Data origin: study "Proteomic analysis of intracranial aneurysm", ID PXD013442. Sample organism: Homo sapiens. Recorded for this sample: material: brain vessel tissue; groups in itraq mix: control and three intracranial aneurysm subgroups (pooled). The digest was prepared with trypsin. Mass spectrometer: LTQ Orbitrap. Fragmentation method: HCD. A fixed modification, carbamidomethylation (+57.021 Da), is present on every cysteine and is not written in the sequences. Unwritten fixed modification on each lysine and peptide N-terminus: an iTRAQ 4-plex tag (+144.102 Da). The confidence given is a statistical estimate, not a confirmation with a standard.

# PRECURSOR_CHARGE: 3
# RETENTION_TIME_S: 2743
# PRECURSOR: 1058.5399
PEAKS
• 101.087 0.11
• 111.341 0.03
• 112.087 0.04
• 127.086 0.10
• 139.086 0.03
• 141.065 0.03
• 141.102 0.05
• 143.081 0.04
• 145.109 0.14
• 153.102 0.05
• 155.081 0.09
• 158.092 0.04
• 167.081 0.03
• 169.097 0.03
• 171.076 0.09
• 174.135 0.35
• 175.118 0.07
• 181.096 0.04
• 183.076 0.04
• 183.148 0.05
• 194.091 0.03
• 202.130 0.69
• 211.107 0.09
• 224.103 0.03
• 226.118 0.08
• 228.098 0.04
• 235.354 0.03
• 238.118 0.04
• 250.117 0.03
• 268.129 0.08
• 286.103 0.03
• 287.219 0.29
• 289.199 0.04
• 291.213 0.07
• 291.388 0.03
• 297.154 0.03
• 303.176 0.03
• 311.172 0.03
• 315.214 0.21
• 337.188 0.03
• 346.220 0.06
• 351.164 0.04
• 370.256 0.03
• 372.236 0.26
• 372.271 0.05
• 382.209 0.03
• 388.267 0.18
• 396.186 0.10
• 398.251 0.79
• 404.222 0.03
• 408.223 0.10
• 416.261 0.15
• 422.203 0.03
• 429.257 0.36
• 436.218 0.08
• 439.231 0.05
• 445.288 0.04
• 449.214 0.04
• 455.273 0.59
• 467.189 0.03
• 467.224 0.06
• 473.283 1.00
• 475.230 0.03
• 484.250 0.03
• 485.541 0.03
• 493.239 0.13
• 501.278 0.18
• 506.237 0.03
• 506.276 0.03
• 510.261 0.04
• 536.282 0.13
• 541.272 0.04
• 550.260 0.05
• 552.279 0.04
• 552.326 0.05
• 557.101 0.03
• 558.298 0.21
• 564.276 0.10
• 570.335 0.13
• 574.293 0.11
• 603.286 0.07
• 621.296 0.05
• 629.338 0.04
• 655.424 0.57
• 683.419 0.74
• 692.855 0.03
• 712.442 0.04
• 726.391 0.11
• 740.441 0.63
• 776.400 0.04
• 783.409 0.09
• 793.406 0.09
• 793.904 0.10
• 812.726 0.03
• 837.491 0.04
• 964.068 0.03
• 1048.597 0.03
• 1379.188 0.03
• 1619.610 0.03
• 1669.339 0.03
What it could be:
* GLTGPIGPP[Oxidation]GPAGAP[Oxidation]GDKGESGP[Oxidation]SGPAGPTGAR, medium
Ions assigned: 175.12 = y1, 303.18 = y3, 404.22 = y4, 501.28 = y5, 558.30 = y6, 629.34 = y7, 726.39 = y8, 783.41 = y9, 564.28 = y13++, 793.41 = y16++, 202.13 = b1, 315.21 = b2, 416.26 = b3, 473.28 = b4, 570.34 = b5, 683.42 = b6, 740.44 = b7, 837.49 = b8, 158.09 = y1-NH3, 484.25 = y5-NH3, 541.27 = y6-NH3, 398.25 = b3-H2O, 455.27 = b4-H2O, 552.33 = b5-H2O, 174.14 = a1, 287.22 = a2, 388.27 = a3, 445.29 = a4, 655.42 = a6, 712.44 = a7, 127.09 = GP-CO internal, 141.10 = PA-CO internal, 143.08 = P[Oxidation]G-CO internal, 155.08 = GP internal, 169.10 = PA internal, 171.08 = P[Oxidation]G internal, 211.11 = PP[Oxidation] internal, 226.12 = GPA internal, 268.13 = GPP[Oxidation] internal, 286.10 = P[Oxidation]GD internal, 297.15 = PAGA internal, 396.19 = P[Oxidation]GPAG internal, 436.22 = PP[Oxidation]GPA internal, 467.22 = P[Oxidation]GPAGA internal, 493.24 = PP[Oxidation]GPAG internal, 574.29 = DKGE internal, 112.09 = imm. R-NH3, 145.11 = whole tag, 793.90 = y16++ isotope